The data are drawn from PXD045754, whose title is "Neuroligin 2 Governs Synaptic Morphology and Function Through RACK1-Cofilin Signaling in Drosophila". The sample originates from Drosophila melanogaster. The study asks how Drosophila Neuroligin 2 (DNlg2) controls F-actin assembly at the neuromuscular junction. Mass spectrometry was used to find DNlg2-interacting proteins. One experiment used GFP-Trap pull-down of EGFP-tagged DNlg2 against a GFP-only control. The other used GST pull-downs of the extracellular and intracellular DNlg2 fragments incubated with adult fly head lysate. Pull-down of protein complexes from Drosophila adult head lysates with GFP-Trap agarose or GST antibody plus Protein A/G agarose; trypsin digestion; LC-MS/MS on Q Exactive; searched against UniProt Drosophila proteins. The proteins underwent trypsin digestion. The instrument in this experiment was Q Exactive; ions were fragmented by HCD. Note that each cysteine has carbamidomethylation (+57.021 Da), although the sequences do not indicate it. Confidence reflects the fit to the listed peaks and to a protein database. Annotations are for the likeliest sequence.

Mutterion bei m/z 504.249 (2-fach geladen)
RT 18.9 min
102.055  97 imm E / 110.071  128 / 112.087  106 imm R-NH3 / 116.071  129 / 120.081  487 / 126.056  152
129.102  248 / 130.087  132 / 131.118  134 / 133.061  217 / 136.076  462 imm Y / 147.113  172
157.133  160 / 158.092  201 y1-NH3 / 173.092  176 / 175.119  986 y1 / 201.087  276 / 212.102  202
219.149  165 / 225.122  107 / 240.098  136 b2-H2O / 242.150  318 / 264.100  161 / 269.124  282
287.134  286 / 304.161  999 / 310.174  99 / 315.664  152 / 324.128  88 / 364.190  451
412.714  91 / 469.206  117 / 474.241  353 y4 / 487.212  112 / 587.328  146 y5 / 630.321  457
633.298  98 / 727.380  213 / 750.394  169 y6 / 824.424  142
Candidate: QEYIGNQR
Posterior probability: 98%
Modified residues: none; Calculated mass: 1006.4832 Da; Explained intensity: 28%; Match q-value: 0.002; Neutral mass: 1006.483 Da